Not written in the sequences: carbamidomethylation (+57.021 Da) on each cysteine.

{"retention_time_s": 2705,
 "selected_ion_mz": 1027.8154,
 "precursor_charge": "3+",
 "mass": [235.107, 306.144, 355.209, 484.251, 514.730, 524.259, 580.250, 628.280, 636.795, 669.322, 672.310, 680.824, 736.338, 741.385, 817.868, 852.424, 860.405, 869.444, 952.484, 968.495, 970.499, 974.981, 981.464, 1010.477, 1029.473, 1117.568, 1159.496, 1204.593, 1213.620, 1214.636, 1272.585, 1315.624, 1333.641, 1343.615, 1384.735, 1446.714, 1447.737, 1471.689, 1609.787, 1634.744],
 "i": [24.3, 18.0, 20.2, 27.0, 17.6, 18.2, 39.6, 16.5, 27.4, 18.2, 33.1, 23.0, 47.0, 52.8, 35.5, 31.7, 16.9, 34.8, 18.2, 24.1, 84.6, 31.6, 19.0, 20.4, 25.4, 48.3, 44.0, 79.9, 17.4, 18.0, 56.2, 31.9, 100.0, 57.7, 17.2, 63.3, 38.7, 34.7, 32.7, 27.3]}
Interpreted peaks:
235.11 → b2+
306.14 → b3+
355.21 → y3+
484.25 → y4+
514.73 → b10++
580.25 → b11++
628.28 → b12-NH3++
636.80 → b12++
672.31 → b13++
736.34 → b14++
741.39 → y7+
817.87 → b15++
852.42 → y8-NH3+
860.41 → y15-H2O++
869.44 → y8+
952.48 → y9-H2O+
970.50 → y9+
1117.57 → y10+
1159.50 → b11+
1204.59 → y11+
1272.59 → b12+
1315.62 → y12-H2O+
1333.64 → y12+
1343.62 → b13+
1446.71 → y13+
1471.69 → b14+
1609.79 → y14+
1634.74 → b15+
Putative peptide: AYAANSHQGQMLAQYIESFTQGSIEAHK as its M+1 isotope - 0.90
Calculated monoisotopic mass: 3079.4458 Da
Bonds covered: 16 of 27
From protein: Dipeptidyl peptidase 3 (DPP3, Q9NY33)
Position in protein: 267-294
Neutral mass: 3080.424 Da (M+1 peak)
Residues the ladder does not order: A1-Y2, A4-Q10, G22-I24, A26-K28

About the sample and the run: The biological source of the sample is Homo sapiens. Spectra were acquired by HCD fragmentation.